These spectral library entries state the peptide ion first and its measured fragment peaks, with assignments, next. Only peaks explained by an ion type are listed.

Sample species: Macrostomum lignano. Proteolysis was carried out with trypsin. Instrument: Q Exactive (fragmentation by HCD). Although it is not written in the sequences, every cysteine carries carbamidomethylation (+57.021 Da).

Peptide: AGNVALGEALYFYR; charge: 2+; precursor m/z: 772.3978
101.07,92 [a2]
120.08,217 [immonium F]
129.07,125 [b2]
136.08,345 [immonium Y]
143.12,79 [internal VA-CO]
171.11,98 [internal VA]
175.12,300 [y1]
186.12,123 [internal NV-CO]
214.12,91 [internal NV]
243.11,761 [b3]
314.18,296 [a4]
325.15,181 [b4-NH3]
338.18,97 [y2]
342.18,209 [b4]
396.19,211 [b5-NH3]
413.21,144 [b5]
485.25,107 [y3]
648.32,137 [y4]
761.40,99 [y5]
832.44,250 [y6]
961.48,156 [y7]
1018.50,999 [y8]
1131.59,575 [y9]
1202.62,671 [y10]
ID confidence: high, 99%

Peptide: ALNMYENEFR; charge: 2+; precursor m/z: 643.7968
102.06,127 [immonium E]
120.08,157 [immonium F]
136.08,316 [immonium Y]
157.13,999 [a2]
175.12,331 [y1]
185.13,394 [b2]
299.17,404 [b3]
322.19,279 [y2]
565.27,231 [y4]
694.32,409 [y5]
857.38,705 [y6]
988.42,256 [y7]
1102.46,399 [y8]
ID confidence: high, 99%

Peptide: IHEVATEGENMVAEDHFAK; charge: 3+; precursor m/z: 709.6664
102.06,355 [immonium E]
104.05,496 [immonium M]
110.07,587 [immonium H]
120.08,310 [immonium F]
129.10,651 [y1-H2O]
130.09,181 [y1-NH3]
147.11,344 [y1]
187.07,216 [internal EG]
201.12,200 [y2-NH3]
251.15,707 [b2]
365.22,210 [y3]
380.19,482 [b3]
479.26,174 [b4]
502.28,282 [y4]
550.30,208 [b5]
617.30,178 [y5]
746.35,201 [y6]
780.39,173 [b7]
817.39,999 [y7]
837.41,179 [b8]
916.45,449 [y8]
966.45,223 [b9]
1080.50,315 [b10]
ID confidence: high, 99%